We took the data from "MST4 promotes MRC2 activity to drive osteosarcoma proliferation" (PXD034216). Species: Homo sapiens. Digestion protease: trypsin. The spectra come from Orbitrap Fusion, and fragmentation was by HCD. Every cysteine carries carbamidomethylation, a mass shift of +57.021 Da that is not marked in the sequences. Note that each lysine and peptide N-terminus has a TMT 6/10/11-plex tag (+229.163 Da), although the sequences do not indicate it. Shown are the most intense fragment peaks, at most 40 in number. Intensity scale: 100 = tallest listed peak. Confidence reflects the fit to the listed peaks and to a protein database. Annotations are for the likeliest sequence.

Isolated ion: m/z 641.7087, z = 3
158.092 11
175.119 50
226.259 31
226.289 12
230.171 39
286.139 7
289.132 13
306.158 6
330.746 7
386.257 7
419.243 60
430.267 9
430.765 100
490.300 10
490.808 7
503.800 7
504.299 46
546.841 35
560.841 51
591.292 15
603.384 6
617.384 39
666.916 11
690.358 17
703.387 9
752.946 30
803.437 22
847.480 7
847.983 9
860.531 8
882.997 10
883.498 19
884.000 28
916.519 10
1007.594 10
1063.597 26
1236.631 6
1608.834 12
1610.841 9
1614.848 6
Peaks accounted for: 175.119 (y(1)), 306.158 (y(2)), 419.243 (y(3)), 591.292 (y(5)), 690.358 (y(6)), 803.437 (y(7)), 916.519 (y(8)), 1063.597 (y(9)), 860.531 (b(4)), 430.765 (b(4)(2+)), 1007.594 (b(5)), 504.299 (b(5)(2+)), 560.841 (b(6)(2+)), 617.384 (b(7)(2+)), 666.916 (b(8)(2+)), 752.946 (b(10)(2+)), 158.092 (y(1)-NH3), 289.132 (y(2)-NH3), 286.139 (int GDL), 230.171 (intact tag)
Hits:
  TKGDFILVGDLMR, probability 0.99
Mass error: -1.2 ppm
Bond coverage: 8 of 12
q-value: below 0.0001
From protein: DNA damage-binding protein 1 (DDB1, Q16531)
Neutral mass: 1922.104 Da
Residues the ladder does not order: T1-D4, G9-D10